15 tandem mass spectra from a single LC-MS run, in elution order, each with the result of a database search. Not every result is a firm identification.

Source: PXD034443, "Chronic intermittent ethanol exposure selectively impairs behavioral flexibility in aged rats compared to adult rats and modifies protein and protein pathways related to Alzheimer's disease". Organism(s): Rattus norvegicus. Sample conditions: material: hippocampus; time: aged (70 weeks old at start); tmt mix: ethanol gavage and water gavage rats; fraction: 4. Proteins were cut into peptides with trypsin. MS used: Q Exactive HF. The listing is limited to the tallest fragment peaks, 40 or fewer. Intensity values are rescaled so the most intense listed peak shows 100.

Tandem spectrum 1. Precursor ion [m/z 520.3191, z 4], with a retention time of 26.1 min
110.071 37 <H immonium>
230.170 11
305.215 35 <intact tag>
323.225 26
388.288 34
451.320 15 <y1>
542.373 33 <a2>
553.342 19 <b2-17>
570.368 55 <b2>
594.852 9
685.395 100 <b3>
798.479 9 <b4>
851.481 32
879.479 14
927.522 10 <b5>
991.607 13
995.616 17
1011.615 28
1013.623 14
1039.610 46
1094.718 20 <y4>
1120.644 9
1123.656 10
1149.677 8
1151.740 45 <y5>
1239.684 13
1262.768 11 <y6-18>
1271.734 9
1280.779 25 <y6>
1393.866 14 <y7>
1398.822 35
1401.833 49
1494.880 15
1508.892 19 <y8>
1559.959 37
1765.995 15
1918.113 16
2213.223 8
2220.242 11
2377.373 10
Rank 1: K(+304.21)HDLEGPNK(+304.21)K(+304.21) (confidence 75%); else (+304.21)-KHDLEGPNK(+304.21)K(+304.21) (confidence 20%)

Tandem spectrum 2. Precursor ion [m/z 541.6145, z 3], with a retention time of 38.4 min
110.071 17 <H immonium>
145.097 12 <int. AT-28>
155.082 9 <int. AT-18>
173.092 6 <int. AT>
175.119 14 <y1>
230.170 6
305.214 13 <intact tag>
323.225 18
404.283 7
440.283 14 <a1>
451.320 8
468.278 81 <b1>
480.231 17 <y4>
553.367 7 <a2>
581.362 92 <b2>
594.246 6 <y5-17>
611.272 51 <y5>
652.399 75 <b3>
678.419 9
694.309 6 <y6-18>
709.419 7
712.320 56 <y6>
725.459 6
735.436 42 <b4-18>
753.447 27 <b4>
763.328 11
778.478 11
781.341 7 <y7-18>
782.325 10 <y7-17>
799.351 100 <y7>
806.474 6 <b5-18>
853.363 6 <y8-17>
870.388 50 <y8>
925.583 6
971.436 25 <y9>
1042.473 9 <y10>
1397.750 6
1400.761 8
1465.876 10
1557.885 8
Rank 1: (+304.21)-YLATASTMD(-18.01)HAR (confidence 85%); else something else (confidence 15%)
Modified residues: a TMTpro tag on the N-terminus and dehydration on D9; Elemental formula: C64[13C]7H112N18[15N]2O21S; Protein: Myelin basic protein (Mbp, P02688); Taxon: Rattus norvegicus; Order not fixed by the main ion series: D9-A11

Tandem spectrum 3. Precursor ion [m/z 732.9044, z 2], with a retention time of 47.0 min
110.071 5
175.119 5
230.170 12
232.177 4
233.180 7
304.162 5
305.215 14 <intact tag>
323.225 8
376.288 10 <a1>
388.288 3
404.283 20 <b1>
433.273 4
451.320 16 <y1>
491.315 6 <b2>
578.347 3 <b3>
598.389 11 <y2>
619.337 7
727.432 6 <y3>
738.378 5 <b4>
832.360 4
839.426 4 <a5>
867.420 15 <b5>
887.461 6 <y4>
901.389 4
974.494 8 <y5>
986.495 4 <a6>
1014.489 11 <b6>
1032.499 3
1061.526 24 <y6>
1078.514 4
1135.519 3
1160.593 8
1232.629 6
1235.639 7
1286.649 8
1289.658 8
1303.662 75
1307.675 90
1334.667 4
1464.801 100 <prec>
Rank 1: (+304.21)-VSSC(+57.02)EFK(+304.21) (confidence 99%)
Modified residues: a TMTpro tag on the N-terminus, carbamidomethylation on C4 and a TMTpro tag on K7; Elemental formula: C52[13C]14H107N11[15N]4O19S; Protein: Microtubule-associated protein 1B (Map1b, P15205); Taxon: Rattus norvegicus; Order not fixed by the main ion series: none

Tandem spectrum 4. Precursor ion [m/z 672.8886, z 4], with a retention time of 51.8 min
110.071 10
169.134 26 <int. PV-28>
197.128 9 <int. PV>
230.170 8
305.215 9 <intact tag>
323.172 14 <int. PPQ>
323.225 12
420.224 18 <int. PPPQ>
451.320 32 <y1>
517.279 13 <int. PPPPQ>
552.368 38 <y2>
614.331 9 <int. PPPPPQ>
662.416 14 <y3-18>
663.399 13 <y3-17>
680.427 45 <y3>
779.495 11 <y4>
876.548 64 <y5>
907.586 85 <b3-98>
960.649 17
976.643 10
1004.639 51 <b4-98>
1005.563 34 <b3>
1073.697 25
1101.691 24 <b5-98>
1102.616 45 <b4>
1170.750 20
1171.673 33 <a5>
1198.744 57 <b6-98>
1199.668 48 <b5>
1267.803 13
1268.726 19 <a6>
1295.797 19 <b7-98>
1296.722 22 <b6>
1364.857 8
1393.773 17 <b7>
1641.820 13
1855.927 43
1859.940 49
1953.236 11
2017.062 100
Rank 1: (+304.21)-SK(+304.21)T(+79.97)PPPPPPPQPVQTK(+304.21) (confidence 70%); else (+304.21)-S(+79.97)K(+304.21)TPPPPPPPQPVQTK(+304.21) (confidence 25%)
Protein: Adenomatous polyposis coli protein (Apc, P70478); Taxon: Rattus norvegicus

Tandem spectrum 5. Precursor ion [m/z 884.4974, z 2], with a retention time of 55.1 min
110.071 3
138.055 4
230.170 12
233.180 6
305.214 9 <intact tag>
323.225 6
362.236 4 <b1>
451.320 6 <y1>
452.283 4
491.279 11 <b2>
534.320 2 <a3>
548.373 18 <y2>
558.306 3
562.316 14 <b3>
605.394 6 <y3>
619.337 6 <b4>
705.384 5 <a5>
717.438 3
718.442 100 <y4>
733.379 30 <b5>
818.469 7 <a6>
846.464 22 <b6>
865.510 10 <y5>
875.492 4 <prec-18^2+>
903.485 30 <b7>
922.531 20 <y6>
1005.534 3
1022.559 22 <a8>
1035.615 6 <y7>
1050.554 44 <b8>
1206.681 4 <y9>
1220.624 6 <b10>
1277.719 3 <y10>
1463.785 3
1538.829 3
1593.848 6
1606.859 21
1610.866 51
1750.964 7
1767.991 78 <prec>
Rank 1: (+304.21)-GEAGNIGFP(+15.99)GPK(+304.21) (confidence 90%)
Modified residues: a TMTpro tag on the N-terminus, oxidation on P9 and a TMTpro tag on K12; Elemental formula: C67[13C]14H128N16[15N]4O23; Protein: Collagen alpha-2(I) chain (Col1a2, P02466); Taxon: Rattus norvegicus; Order not fixed by the main ion series: none

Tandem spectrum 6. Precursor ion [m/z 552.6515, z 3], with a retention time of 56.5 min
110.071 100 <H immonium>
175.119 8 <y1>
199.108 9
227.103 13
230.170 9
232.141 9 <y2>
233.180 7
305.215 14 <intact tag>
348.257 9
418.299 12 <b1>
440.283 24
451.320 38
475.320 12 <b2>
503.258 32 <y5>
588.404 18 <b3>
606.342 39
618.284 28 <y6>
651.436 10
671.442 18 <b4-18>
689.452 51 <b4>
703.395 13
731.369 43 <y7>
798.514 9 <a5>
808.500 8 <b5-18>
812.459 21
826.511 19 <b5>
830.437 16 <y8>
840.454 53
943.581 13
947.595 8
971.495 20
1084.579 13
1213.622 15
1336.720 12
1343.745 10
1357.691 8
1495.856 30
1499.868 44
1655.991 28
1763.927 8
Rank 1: (+304.21)-LGITHVLN(+0.98)AAEGR (confidence 99%)
Modified residues: a TMTpro tag on the N-terminus and deamidation on N8; Elemental formula: C66[13C]7H123N19[15N]2O22; Protein: Dual specificity protein phosphatase (Dusp3, A0ABK0LDS2); Taxon: Rattus norvegicus; Order not fixed by the main ion series: A9-E11

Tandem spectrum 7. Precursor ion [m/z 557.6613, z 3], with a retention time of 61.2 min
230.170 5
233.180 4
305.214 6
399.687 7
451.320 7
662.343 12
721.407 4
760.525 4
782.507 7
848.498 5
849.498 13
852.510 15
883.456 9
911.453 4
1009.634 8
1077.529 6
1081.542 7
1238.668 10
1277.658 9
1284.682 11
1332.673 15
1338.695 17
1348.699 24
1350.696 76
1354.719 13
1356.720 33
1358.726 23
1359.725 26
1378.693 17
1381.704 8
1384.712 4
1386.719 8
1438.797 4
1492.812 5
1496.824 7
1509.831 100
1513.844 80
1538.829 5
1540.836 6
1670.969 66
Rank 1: unidentified

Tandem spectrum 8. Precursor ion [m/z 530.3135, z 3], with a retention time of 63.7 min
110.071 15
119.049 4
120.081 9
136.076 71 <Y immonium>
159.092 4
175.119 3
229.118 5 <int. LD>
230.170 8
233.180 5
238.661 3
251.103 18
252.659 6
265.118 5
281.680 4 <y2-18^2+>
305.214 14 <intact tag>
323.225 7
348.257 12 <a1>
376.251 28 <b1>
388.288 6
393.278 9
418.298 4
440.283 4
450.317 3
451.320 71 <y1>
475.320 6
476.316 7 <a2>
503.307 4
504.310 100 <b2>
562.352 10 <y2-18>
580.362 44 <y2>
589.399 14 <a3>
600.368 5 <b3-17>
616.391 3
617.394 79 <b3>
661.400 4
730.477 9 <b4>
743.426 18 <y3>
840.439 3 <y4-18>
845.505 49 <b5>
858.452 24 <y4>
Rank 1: (+304.21)-AQLLDYEK(+304.21) isolated at M+1 (confidence 99%)
Modified residues: a TMTpro tag on the N-terminus and a TMTpro tag on K8; Elemental formula: C60[13C]14H120N12[15N]4O21; Protein: Glutamyl aminopeptidase (Enpep, P50123); Taxon: Rattus norvegicus; Order not fixed by the main ion series: none

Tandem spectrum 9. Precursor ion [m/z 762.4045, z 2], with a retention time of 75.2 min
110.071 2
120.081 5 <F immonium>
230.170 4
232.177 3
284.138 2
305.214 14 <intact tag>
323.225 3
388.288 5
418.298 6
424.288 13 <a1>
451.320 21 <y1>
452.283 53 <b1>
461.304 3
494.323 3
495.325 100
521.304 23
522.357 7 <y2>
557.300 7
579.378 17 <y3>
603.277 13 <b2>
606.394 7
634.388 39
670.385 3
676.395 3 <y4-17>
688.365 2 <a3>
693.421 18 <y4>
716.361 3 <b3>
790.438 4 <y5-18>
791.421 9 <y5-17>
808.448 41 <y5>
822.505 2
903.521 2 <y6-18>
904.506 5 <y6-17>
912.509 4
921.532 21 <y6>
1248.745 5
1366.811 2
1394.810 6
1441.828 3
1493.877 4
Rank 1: (+304.21)-FC(+47.98)LDNGAK(+304.21) (confidence 90%)
Modified residues: a TMTpro tag on the N-terminus, trioxidation on C2 and a TMTpro tag on K8; Elemental formula: C53[13C]14H108N12[15N]4O21S; Protein: Phosphoglycerate kinase 1 (Pgk1, P16617); Taxon: Rattus norvegicus; Order not fixed by the main ion series: none

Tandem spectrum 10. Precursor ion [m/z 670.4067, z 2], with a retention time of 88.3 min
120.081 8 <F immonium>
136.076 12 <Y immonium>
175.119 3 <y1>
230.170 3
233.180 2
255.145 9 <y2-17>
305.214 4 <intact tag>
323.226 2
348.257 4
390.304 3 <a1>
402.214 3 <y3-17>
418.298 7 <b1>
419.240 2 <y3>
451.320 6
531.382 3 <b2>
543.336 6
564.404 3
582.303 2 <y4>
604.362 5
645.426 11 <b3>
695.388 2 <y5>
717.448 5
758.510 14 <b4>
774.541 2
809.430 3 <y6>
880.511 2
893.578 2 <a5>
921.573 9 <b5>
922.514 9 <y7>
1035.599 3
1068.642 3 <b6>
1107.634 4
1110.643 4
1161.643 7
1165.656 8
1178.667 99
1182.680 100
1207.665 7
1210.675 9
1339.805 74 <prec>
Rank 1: (+304.21)-ILNLYFPR (confidence 99%)
Modified residues: a TMTpro tag on the N-terminus; Elemental formula: C59[13C]7H103N13[15N]2O14; Order not fixed by the main ion series: none

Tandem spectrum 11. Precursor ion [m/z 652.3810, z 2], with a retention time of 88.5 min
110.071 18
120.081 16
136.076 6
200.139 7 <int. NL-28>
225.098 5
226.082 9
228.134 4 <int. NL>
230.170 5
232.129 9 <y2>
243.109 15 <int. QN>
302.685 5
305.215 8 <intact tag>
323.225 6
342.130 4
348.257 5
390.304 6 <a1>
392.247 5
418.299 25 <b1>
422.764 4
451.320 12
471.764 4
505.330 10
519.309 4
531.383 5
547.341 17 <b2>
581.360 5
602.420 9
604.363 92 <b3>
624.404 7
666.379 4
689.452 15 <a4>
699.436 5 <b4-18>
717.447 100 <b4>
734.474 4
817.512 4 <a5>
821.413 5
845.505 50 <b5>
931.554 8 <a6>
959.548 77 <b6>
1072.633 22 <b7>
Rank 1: (+304.21)-IEGLQNLVN (confidence 99%)
Modified residues: a TMTpro tag on the N-terminus; Elemental formula: C51[13C]7H99N13[15N]2O18; Order not fixed by the main ion series: V8-N9

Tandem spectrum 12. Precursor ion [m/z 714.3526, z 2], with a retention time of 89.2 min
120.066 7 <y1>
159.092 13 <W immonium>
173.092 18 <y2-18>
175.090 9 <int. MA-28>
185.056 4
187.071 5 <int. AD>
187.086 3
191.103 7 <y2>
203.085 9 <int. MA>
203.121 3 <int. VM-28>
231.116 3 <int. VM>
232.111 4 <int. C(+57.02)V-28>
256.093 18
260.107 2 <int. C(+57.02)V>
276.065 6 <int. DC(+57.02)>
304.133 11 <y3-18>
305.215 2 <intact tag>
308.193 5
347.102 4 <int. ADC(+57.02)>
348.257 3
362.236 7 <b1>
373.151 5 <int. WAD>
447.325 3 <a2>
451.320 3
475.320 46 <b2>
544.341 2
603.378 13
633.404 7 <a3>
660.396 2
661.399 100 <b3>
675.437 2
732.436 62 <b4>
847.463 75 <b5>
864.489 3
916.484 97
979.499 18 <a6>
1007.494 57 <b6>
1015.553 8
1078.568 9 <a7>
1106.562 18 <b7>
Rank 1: (+304.21)-GLWADC(+57.02)VMAT (confidence 99%)
Modified residues: a TMTpro tag on the N-terminus and carbamidomethylation on C6; Elemental formula: C56[13C]7H99N13[15N]2O18S2; Order not fixed by the main ion series: none

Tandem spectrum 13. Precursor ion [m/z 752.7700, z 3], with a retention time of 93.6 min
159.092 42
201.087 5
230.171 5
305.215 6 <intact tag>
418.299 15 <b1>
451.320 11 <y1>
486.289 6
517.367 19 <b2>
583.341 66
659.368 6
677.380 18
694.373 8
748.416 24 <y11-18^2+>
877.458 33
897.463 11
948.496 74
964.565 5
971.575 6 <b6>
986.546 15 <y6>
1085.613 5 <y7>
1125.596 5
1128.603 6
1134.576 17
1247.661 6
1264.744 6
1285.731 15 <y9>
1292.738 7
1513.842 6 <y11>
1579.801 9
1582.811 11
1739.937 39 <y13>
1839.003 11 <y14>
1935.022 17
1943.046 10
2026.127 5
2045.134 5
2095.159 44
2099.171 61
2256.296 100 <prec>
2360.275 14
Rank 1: (+304.21)-LVPELDTVVPLESSK(+304.21) with a sodium ion in place of a proton (+21.982 Da) (unlocalised) (confidence 90%)
Protein: Propionyl-CoA carboxylase beta chain, mitochondrial (Pccb, P07633); Taxon: Rattus norvegicus

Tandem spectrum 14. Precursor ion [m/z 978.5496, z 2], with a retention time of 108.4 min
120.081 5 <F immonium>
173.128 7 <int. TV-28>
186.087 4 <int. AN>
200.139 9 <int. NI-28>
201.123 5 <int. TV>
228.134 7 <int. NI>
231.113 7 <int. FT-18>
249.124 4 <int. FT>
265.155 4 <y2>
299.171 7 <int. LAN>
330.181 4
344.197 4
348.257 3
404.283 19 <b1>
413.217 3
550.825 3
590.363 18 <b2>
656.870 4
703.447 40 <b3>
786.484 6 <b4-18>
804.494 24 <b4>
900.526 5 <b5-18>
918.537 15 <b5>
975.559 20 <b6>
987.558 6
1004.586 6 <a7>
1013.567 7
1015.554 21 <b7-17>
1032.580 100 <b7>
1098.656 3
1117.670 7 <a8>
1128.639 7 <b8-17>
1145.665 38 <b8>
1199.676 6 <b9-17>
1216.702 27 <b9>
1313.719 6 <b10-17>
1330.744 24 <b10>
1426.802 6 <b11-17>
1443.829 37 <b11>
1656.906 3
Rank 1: (+304.21)-VWITNGGLANIFTVF (confidence 99%)
Modified residues: a TMTpro tag on the N-terminus; Elemental formula: C88[13C]7H143N19[15N]2O23; Protein: Complex I assembly factor ACAD9, mitochondrial (Acad9, B1WC61); Taxon: Rattus norvegicus; Order not fixed by the main ion series: F12-T13, V14-F15

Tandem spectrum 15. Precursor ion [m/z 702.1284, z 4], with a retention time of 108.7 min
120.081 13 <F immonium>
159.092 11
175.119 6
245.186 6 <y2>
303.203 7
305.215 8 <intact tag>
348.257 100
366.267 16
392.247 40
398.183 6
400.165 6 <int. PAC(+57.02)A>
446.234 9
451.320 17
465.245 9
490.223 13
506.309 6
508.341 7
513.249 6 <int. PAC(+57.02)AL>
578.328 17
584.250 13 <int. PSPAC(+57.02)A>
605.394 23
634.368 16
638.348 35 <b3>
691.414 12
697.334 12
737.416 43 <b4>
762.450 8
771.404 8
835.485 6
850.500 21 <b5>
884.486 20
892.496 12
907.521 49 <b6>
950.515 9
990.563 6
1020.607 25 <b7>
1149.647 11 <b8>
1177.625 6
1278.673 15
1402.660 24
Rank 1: (+304.21)-FADVLGLEEETLGSVPSPAC(+57.02)ALLL (confidence 90%)
Modified residues: a TMTpro tag on the N-terminus and carbamidomethylation on C20; Elemental formula: C120[13C]7H206N26[15N]2O40S; Protein: Ubiquitin carboxyl-terminal hydrolase isozyme L1 (Uchl1, Q00981); Taxon: Rattus norvegicus; Order not fixed by the main ion series: F1-D3, E9-L22